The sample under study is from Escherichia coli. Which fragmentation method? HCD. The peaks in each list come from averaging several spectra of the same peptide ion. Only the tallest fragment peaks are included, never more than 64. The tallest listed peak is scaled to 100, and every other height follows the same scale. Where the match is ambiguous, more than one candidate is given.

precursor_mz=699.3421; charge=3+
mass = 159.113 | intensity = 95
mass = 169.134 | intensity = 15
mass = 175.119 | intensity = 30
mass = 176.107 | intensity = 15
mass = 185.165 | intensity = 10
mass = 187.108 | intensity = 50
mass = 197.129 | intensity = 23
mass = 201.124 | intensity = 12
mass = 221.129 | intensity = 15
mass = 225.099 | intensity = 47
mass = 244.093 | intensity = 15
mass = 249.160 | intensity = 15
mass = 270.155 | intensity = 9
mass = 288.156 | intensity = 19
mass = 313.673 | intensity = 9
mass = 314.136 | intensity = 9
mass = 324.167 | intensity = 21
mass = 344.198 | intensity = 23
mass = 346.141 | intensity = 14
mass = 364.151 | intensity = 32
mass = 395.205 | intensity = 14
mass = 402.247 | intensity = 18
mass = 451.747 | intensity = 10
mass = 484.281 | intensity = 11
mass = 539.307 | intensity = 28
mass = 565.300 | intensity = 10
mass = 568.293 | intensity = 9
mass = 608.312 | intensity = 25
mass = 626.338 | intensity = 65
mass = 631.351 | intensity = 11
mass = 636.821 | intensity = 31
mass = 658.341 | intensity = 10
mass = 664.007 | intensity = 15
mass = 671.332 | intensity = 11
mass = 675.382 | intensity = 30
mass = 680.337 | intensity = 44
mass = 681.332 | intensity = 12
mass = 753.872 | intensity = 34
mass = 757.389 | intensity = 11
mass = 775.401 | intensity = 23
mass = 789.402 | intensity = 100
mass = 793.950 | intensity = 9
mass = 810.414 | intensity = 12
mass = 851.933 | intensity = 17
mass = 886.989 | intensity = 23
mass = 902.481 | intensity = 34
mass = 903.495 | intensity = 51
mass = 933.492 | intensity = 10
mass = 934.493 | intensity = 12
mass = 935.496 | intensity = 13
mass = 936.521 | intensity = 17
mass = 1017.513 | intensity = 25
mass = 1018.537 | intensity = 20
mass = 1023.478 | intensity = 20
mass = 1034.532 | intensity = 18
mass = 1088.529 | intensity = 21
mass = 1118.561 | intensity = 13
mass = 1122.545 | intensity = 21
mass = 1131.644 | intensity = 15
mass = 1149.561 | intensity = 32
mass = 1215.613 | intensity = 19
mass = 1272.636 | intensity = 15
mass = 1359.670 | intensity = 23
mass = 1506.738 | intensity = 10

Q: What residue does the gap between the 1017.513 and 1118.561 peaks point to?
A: Difference 101.048, in line with threonine (T) (residue mass 101.048).

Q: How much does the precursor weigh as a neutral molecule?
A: Using (m/z − 1.00728) × 3, the mass is 2095.004 Da.

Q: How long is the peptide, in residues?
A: 18 residues.

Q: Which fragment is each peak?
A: 175.119 is y1 +R | 402.247 is y3 +QV | 539.307 is y4 +H | 270.155 is y4++ | 626.338 is y5 +S | 313.673 is y5++ | 789.402 is y6 +Y | 395.205 is y6++ | 902.481 is y7 +I | 451.747 is y7++ | 1017.513 is y8 +D | 1118.561 is y9 +T | 1215.613 is y10 +P | 608.312 is y10++ | 1272.636 is y11 +G | 636.821 is y11++ | 1359.670 is y12 +S | 680.337 is y12++ | 1506.738 is y13 +F | 753.872 is y13++ | 810.414 is y14++ +L | 187.108 is b2 +SV | 671.332 is y12-H2O++ | 159.113 is a2 | 225.099 is int SH | 314.136 is int PTD

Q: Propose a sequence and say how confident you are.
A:
1. SVM[Oxidation]T[Acetyl]LFSGPTDIYSHQVR	high